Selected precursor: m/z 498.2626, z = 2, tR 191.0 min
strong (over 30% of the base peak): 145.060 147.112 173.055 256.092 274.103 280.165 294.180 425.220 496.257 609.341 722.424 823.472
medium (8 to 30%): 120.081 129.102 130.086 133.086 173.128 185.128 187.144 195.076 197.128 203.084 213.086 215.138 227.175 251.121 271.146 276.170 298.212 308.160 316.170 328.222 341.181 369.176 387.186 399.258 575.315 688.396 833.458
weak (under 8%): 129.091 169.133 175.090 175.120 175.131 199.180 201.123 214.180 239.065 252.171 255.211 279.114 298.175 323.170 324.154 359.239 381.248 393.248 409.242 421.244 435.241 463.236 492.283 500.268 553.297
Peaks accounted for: 147.112: y1 +K, 294.180: y2 +F, 425.220: y3 +M, 496.257: y4 +A, 609.341: y5 +L, 722.424: y6 +L, 823.472: y7 +T, 173.055: b1 +(+43.01)-E, 274.103: b2 +T, 387.186: b3 +L, 500.268: b4 +L, 129.102: y1-H2O, 130.086: y1-NH3, 276.170: y2-H2O, 256.092: b2-H2O, 369.176: b3-H2O, 553.297: b5-H2O, 145.060: a1, 175.090: int AM-CO, 185.128: int LA, 187.144: int TL-CO, 197.128: int TL-H2O, 199.180: int LL-CO, 203.084: int AM, 215.138: int TL, 227.175: int LL, 251.121: int MF-CO, 279.114: int MF, 298.212: int LLA, 316.170: int LAM, 328.222: int TLL, 399.258: int TLLA, 463.236: int LAMF, 120.081: immonium F
Top candidate: (+43.01)-ETLLAMFK
ID confidence: firm
Explained intensity: 76% | Bonds covered: 7 of 7 | From protein: Threonine--tRNA ligase 1, cytoplasmic (TARS1, P26639) | Position in protein: 224-231 | Measured neutral mass: 994.511 Da | Residues whose order the peaks leave open: none

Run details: Taxonomy: Homo sapiens. Sample details: run type: fraction series; strain: HEK293; material: cells; dose: 250 µg peptide; fraction: 02. Protease used: trypsin. Spectra were acquired by HCD fragmentation.